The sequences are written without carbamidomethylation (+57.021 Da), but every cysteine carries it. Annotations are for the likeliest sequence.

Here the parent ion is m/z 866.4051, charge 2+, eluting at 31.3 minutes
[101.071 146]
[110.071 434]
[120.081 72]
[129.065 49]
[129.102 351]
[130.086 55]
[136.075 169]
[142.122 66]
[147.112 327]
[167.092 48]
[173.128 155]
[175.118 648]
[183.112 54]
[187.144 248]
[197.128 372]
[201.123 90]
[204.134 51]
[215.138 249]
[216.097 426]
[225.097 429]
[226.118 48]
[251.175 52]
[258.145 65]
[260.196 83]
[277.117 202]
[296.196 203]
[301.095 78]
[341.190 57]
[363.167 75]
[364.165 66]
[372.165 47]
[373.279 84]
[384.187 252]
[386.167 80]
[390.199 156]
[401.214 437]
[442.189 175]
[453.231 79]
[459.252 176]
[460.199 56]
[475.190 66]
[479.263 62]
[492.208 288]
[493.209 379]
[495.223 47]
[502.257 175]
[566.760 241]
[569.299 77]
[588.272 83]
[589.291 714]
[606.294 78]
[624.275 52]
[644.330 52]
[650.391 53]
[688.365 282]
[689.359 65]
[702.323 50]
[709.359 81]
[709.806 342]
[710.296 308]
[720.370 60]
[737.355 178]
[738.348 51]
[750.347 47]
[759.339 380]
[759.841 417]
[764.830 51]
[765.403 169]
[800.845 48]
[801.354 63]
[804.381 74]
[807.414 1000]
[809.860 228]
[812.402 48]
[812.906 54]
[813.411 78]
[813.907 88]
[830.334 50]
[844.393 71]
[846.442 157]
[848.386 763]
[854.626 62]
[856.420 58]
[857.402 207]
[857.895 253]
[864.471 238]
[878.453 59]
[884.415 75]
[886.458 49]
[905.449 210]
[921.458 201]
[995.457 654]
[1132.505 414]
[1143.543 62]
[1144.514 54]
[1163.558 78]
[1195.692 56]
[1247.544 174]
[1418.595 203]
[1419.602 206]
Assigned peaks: 175.12 is y1 +R, 401.21 is y3 +PE, 502.26 is y4 +T, 589.29 is y5 +S, 688.37 is y6 +V, 848.39 is y7 +C, 995.46 is y8 +F, 1132.51 is y9 +H, 566.76 is y9^2, 1247.54 is y10 +D, 624.28 is y10^2, 1418.60 is y12 +GN, 709.81 is y12^2, 759.34 is y13^2 +V, 809.86 is y14^2 +T, 215.14 is b2 +IT, 737.36 is b7, 884.42 is b8 +F, 384.19 is y3-17, 801.35 is y14-17^2, 197.13 is b2-18, 296.20 is b3-18, 187.14 is a2, 709.36 is a7, 857.40 is precursor-18^2, 857.90 is precursor-17^2, 173.13 is TV-28 internal, 183.11 is TV-18 internal, 201.12 is TV internal, 258.15 is TVG internal, 386.17 is VGND internal, 110.07 is imm H, 120.08 is imm F, 759.84 is y13^2 iso1, 1419.60 is y12 iso1
What it could be:
  ITVGNDHFCVSTPER: near certain, 99%
Theoretical neutral mass: 1730.8046 Da | Matched intensity: 53% | Protein match: Zinc finger protein 318 (ZNF318, Q5VUA4) | Taxon: Homo sapiens | Measured neutral mass: 1730.796 Da | Order taken from the database: G4-N5, P13-E14

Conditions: The sample was prepared from Homo sapiens. Sample conditions: run type: fraction series; strain: MHCC97H; material: cells; health: hepatocellular carcinoma; method: Q Exactive, data-dependent LC-MS/MS. Note that fragmentation was by HCD.